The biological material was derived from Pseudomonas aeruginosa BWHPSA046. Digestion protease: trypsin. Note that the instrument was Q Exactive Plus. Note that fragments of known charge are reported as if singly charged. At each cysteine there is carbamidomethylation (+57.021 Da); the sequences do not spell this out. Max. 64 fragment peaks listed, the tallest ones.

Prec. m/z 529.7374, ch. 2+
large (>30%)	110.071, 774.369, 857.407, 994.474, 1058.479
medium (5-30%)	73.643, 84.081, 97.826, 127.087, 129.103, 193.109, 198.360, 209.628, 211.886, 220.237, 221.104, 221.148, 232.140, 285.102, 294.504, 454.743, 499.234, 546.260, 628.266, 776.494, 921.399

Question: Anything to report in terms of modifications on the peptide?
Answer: The answer is yes: oxidation on M2.

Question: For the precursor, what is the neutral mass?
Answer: Computed: 1057.460 Da. Method: (m/z − 1.00728) × 2.

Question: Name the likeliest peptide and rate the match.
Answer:
- HM[Oxidation]LDNAEGR: 99%

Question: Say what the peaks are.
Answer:
110.071	imm. H
221.104	b2-CH4SO
232.140	y2
285.102	b2
546.260	y5
774.369	y7
857.407	y8-CH4SO
921.399	y8